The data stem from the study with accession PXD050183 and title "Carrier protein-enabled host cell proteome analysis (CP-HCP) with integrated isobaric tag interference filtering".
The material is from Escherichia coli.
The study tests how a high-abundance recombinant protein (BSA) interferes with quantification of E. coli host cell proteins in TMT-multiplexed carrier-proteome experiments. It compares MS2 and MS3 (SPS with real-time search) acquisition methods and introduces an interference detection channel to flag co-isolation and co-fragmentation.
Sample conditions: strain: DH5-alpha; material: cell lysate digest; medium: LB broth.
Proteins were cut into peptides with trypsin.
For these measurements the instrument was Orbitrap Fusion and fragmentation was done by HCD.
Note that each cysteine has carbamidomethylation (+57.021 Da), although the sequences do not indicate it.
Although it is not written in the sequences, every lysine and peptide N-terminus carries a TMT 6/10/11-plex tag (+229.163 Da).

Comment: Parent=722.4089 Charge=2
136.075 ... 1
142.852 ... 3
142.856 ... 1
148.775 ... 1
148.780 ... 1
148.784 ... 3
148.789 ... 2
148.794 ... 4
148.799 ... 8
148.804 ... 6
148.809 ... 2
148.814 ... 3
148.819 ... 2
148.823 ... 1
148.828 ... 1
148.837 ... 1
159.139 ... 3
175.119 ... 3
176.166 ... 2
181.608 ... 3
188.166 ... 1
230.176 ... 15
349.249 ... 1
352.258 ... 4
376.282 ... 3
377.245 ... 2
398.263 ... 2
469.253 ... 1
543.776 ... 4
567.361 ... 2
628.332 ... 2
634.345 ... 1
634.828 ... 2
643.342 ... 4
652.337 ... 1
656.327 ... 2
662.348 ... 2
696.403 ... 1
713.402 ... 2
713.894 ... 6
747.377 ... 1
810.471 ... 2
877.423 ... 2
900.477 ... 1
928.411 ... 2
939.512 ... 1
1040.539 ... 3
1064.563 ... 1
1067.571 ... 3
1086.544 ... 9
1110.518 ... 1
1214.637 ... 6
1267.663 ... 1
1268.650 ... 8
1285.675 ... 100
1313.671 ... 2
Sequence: FQEQVNAK with a sodium ion in place of a proton (+21.982 Da) (unlocalised)
P(correct): 35%
Neutral mass: 1442.803 Da
Interpreted peaks: p-NH3++ = 713.894, y7 = 1067.571, y1 = 376.282, b1 = 377.245, a3 = 628.332, p-H2O++ = 713.402, b3 = 656.327, y6 = 939.512, a1 = 349.249